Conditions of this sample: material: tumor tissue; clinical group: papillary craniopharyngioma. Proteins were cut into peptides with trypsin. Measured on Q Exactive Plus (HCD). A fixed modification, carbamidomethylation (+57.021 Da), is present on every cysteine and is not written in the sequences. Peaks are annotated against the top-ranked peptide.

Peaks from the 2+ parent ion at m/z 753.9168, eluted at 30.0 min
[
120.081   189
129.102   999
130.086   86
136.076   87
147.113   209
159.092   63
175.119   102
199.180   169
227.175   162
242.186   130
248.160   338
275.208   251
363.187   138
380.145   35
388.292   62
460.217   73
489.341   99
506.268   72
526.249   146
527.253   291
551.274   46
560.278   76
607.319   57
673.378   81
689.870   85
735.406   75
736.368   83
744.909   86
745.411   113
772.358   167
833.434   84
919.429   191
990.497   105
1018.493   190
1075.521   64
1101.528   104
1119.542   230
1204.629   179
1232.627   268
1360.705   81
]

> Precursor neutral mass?
A neutral mass of 1505.819 Da follows from (m/z − 1.00728) × 2.

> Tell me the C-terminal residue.
Lysine, i.e. K.

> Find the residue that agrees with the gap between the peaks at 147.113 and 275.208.
The gap is 128.095, which matches lysine (K), residue mass 128.095.

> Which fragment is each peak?
y(1) +K = 147.113 | y(2) +K = 275.208 | y(3) +L = 388.292 | y(4) +T = 489.341 | b(7) = 772.358 | b(8) +F = 919.429 | b(8)++ = 460.217 | b(9) +V = 1018.493 | b(10) +T = 1119.542 | b(10)++ = 560.278 | b(11) +L = 1232.627 | y(1)-H2O = 129.102 | y(1)-NH3 = 130.086 | b(10)-H2O = 1101.528 | b(10)-H2O++ = 551.274 | a(9) = 990.497 | a(11) = 1204.629 | parent-H2O++ = 744.909 | parent-NH3++ = 745.411 | internal LK = 242.186 | imm. F = 120.081

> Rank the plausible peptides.
RTAAENEFVTLKK - 0.99

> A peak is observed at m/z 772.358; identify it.
The annotation at m/z 772.358 is b(7), which stands for the first 7 residues (RTAAENE), charge 1+.

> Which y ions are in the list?
y1, y2, y3 and y4.

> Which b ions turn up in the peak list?
b7, b8, b9, b10 and b11.